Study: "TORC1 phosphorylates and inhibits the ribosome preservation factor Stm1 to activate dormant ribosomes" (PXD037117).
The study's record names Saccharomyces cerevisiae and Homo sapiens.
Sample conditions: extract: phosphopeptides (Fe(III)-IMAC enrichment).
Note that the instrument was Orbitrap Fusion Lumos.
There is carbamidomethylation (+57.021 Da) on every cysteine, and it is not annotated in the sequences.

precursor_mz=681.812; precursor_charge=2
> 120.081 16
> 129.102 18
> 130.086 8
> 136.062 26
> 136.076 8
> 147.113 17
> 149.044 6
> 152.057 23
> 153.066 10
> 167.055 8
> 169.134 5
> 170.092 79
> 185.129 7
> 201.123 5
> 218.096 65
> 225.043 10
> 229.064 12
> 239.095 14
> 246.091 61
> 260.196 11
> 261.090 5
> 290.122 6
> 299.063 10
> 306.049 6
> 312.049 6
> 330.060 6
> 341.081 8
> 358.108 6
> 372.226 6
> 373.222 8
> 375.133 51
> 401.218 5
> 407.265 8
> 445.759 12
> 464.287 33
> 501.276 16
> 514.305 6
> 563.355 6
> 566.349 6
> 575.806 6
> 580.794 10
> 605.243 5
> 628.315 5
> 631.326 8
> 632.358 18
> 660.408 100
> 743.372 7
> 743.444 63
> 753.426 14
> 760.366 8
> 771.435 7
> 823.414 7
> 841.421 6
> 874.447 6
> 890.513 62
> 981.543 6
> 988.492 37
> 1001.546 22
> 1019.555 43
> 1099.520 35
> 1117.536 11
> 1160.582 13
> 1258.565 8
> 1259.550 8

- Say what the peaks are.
  - y1+, 147.113
- y2+, 260.196
- y3+, 407.265
- y4+, 464.287
- y5+, 563.355
- y6+, 660.408
- y7+, 841.421
- y8+, 988.492
- y9+, 1117.536
- b2+, 246.091
- b3+, 375.133
- y1-H2O+, 129.102
- y1-NH3+, 130.086
- y7-H3PO4+, 743.444
- y7-H2O+, 823.414
- y7-H3PO4++, 372.226
- y8-H3PO4+, 890.513
- y8-H3PO4++, 445.759
- y9-H3PO4+, 1019.555
- y9-H2O+, 1099.520
- y10-H3PO4++, 575.806
- b2-NH3+, 229.064
- b3-NH3+, 358.108
- b5-H3PO4+, 605.243
- a2+, 218.096
- internal ME, 261.090
- internal PVGF, 401.218
- internal PVGFI, 514.305
- Imm-F, 120.081

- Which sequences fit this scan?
  NMEFT(+79.97)PVGFIK
How sure: 99%